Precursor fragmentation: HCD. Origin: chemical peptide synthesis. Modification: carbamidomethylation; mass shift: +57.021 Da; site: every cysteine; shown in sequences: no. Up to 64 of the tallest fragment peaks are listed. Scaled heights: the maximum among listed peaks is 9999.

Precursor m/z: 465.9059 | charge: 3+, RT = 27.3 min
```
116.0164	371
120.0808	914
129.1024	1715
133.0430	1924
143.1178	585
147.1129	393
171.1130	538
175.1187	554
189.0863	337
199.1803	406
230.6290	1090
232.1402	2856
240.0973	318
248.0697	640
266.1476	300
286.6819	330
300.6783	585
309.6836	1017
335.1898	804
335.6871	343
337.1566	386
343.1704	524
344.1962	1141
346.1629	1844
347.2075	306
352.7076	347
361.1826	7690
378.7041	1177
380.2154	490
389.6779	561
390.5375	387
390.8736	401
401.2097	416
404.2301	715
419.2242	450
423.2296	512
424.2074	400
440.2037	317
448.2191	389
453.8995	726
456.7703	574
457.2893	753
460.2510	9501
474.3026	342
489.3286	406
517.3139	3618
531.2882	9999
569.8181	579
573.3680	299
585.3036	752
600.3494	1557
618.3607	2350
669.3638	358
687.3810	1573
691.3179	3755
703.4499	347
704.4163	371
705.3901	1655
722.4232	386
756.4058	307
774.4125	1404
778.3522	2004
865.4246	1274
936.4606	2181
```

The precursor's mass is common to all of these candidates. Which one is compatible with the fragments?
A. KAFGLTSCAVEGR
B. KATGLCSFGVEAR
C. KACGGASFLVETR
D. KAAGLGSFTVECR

A. The number of matched b and y ions is 20 for A, 4 for B, 1 for C and 2 for D.

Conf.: near certain, 99%
Marked peaks:
120.0808 immonium F
133.0430 immonium C(cam)
143.1178 internal GL-CO
171.1130 internal GL
175.1187 y1
189.0863 internal TS
230.6290 y4^2
232.1402 y2
248.0697 internal SC
266.1476 y5^2
300.6783 b6-H2O^2
309.6836 b6^2
337.1566 y6-H2O^2
343.1704 y3-H2O
344.1962 b7-H2O^2
346.1629 y6^2
347.2075 b3
361.1826 y3
389.6779 y7^2
404.2301 b4
424.2074 b8-H2O^2
440.2037 y8^2
460.2510 y4
517.3139 b5
531.2882 y5
600.3494 b6-H2O
618.3607 b6
687.3810 b7-H2O
691.3179 y6
705.3901 b7
778.3522 y7
865.4246 b8
936.4606 b9